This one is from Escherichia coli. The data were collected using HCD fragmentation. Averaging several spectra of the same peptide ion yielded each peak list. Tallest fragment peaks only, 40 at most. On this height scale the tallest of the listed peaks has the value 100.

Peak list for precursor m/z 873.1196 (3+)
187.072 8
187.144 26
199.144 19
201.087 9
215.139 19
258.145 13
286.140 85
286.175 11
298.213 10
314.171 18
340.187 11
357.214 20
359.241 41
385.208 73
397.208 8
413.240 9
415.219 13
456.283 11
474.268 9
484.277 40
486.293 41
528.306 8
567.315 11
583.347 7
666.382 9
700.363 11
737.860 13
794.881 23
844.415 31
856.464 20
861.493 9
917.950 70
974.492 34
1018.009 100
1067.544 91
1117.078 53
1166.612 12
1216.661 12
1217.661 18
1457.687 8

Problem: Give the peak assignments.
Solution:
  1018.01 y17²⁺
  1067.54 y18²⁺
  286.14 b3
  385.21 b4
  917.95 y15²⁺
  1117.08 y19²⁺
  359.24 y3
  484.28 b5
  974.49 y16²⁺
  844.42 y14²⁺
  794.88 y13²⁺
  357.21 a4
  856.46 y7
  199.14 int VV
  314.17 int DVV
  737.86 y12²⁺
  258.15 a3
  1166.61 y20²⁺
  700.36 y6
  286.18 int VVS
  456.28 a5
  298.21 int VVV
  413.24 int DVVV
  474.27 y4
  1457.69 y12-NH3
  187.07 b2
  583.35 b6

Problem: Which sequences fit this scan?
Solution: ADVVVVSIFVNPMQFDRPEDLAR (secure, 99%)

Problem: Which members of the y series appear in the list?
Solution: y3, y4, y6, y7, y12, y13, y14, y15, y16, y17, y18, y19 and y20.